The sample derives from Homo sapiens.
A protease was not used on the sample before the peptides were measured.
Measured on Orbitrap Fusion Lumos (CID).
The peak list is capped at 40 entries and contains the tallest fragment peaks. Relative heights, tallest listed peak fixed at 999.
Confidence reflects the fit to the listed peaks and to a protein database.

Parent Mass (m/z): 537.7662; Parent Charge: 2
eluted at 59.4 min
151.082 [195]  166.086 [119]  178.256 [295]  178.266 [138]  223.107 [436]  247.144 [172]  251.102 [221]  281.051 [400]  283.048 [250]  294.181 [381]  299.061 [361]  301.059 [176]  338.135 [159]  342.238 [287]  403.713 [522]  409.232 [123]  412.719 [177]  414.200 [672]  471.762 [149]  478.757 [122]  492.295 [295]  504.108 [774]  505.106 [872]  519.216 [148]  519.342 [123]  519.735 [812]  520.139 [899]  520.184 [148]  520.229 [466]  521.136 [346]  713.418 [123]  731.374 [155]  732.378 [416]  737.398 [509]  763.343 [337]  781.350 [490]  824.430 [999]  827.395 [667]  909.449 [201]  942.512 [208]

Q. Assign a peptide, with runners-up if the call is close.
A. SYSPQAFKF
Chance of being right: 0.99

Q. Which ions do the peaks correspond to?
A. 166.086 is y1, 294.181 is y2, 737.398 is y6, 824.430 is y7, 412.719 is y7++, 251.102 is b2, 338.135 is b3, 781.350 is b7, 909.449 is b8, 403.713 is y7-H2O++, 763.343 is b7-H2O, 223.107 is a2

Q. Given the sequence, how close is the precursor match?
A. Expected m/z 537.7664; deviation -0.3 ppm.